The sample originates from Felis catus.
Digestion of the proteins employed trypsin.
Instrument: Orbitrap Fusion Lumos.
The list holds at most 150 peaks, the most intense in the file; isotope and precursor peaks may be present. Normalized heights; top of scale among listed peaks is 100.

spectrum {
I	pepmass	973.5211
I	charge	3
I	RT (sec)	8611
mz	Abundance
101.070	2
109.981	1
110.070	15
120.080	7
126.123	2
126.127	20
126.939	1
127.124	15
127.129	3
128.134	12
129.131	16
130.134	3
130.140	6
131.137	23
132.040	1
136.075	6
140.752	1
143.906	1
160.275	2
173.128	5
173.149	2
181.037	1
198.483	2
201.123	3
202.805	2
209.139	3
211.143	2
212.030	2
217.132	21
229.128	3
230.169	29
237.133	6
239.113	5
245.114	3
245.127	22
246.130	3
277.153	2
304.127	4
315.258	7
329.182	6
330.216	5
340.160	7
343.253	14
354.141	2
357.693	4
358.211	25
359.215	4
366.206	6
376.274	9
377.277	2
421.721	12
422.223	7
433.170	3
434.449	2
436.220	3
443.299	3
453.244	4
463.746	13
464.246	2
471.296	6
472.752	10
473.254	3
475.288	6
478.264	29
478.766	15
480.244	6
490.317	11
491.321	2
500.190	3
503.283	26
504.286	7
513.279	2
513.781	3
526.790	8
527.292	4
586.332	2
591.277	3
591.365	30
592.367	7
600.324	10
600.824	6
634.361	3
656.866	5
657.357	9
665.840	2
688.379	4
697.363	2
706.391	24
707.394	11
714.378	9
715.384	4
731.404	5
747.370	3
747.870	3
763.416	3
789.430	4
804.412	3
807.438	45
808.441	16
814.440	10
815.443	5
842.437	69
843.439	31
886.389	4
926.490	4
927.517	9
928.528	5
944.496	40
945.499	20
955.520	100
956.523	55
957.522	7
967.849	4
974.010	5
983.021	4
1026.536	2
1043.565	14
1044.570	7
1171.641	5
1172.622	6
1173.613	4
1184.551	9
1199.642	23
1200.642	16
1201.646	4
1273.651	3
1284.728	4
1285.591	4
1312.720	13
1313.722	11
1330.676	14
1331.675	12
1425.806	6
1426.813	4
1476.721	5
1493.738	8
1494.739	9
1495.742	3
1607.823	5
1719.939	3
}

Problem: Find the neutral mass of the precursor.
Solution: 2917.541 Da, calculated as (m/z − 1.00728) × 3.

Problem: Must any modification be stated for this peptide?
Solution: Yes, this peptide carries a TMT 6/10/11-plex tag on the N-terminus, carbamidomethylation on C2 and a TMT 6/10/11-plex tag on K22.

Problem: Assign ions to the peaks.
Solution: 955.52 b7+, 842.44 b6+, 956.52 b7+ isotope, 807.44 y5+, 944.50 y6+, 843.44 b6+ isotope, 591.37 y3+, 230.17 cleaved tag, 503.28 b2+, 358.21 internal LPF, 706.39 y4+, 131.14 reporter ion, 1199.64 b9+, 245.13 internal PF, 217.13 internal PF-CO, 945.50 y6+ isotope, 126.13 reporter ion, 1200.64 b9+ isotope, 808.44 y5+ isotope, 129.13 reporter ion, 127.12 reporter ion, 110.07 imm(H), 1330.68 y10+, 343.25 b1+, 1043.57 y7+, 1312.72 b10+, 463.75 y6-H2O++, 128.13 reporter ion, 1331.68 y10+ isotope, 707.39 y4+ isotope, 490.32 y2+, 1313.72 b10+ isotope, 814.44 a6+, 472.75 y6++, 714.38 b5+, 1494.74 y11+ isotope, 376.27 y1+, 657.36 b4+, 1493.74 y11+, 340.16 internal PGGQ, 504.29 b2+ isotope, 1044.57 y7+ isotope, 592.37 y3+ isotope, 957.52 b7+ 2nd isotope, 120.08 imm(F), 315.26 a1+, 475.29 a2+, 130.14 reporter ion, 136.08 imm(Y), 237.13 internal VH, 1425.81 b11+, 471.30 internal LPFL, 1476.72 y11-NH3+, 239.11 internal HT, 1171.64 a9+, 815.44 a6+ isotope, 789.43 y5-H2O+, 453.24 internal PGGQL, 359.22 internal LPF isotope, 926.49 y6-H2O+, 967.85 precursor-NH3+++, 1284.73 a10+, 1201.65 b9+ 2nd isotope, 1426.81 b11+ isotope, 688.38 y4-H2O+, 715.38 b5+ isotope, 473.25 y6++ isotope, 1273.65 y9+, 1495.74 y11+ 2nd isotope, 747.87 y11++ isotope, 747.37 y11++, 209.14 internal VH-CO, 634.36 internal PFLLY, 513.78 y7-H2O++ isotope, 127.13 reporter ion, 246.13 internal PF isotope, 130.13 reporter ion, 513.28 y7-H2O++, 1026.54 y7-NH3+, 665.84 y10++, 354.14 internal HTD, 464.25 y6-H2O++ isotope, 211.14 internal LP, 377.28 y1+ isotope, 277.15 internal LY, 491.32 y2+ isotope, 101.07 imm(Q), 126.12 reporter ion

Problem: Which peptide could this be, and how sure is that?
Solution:
* (tmt)-LC(cam)PGGQLPFLLYGTEVHTDTNK(tmt) - firm, 99%

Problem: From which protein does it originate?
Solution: Chloride intracellular channel protein (CLIC1, A0ABI7Y7D5), residues 47 to 68.

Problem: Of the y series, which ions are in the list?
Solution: y1, y2, y3, y4, y5, y6, y7, y9, y10 and y11.

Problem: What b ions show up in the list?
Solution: b1, b2, b4, b5, b6, b7, b9, b10 and b11.

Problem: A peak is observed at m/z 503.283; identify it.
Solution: You are looking at b2+ at m/z 503.283, which corresponds to the first 2 residues (LC), charge 1+.